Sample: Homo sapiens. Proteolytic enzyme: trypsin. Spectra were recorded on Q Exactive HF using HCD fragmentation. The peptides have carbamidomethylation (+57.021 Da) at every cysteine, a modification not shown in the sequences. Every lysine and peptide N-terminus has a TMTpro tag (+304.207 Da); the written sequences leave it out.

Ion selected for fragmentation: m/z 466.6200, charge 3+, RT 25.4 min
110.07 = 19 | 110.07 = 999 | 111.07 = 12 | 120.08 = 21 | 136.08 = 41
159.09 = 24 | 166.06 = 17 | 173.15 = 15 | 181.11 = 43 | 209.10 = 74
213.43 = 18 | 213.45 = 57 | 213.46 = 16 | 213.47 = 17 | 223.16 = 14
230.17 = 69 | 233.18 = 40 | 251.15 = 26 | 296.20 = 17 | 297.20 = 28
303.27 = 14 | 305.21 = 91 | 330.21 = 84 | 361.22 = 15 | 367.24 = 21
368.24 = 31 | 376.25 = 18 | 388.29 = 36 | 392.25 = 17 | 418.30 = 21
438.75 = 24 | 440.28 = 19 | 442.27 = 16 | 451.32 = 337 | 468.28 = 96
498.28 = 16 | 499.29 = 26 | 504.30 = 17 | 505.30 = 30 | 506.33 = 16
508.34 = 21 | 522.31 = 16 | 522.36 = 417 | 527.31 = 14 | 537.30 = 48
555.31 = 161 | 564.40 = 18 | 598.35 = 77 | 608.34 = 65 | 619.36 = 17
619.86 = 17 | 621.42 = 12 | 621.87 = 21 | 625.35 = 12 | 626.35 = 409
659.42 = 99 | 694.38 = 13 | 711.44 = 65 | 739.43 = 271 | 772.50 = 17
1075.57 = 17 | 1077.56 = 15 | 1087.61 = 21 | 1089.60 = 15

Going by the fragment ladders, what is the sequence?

Precursor at m/z 466.6200 and 3+, hence neutral mass 1396.838 Da.

Here is the y series, read from the C-terminus and starting from water plus a proton (19.018):
y1 451.32: +432.30 = K(+304.21)
y2 522.36: +71.04 = A
y3 659.42: +137.06 = H
y4 772.50: +113.08 = L/I
What is left from the last y ion to MH+: 625.35 = an open gap

We read the b series from the N-terminus, starting from a proton (1.007):
b1 468.28: +467.27 = Y with the terminal +304.21
b2 555.31: +87.03 = S
b3 626.35: +71.04 = A
b4 739.43: +113.08 = L/I
Last b ion to whole peptide (MH+, less water): 640.40 = an open gap

The match is the peptide YSALHAK. Its calculated mass is 1396.832 Da. Note that the steps do not separate L from I.

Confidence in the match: almost certain
Ions assigned: imm. H 110.07 | imm. Y 136.08 | int. HA-CO 181.11 | int. HA 209.10 | int. LH-CO 223.16 | int. LH 251.15 | cleaved tag 305.21 | y3++ 330.21 | b5++ 438.75 | a1 440.28 | y1 451.32 | b1 468.28 | y2 522.36 | a2 527.31 | b2-H2O 537.30 | b2 555.31 | a3 598.35 | b3-H2O 608.34 | b3 626.35 | y3 659.42 | a4 711.44 | b4 739.43 | y4 772.50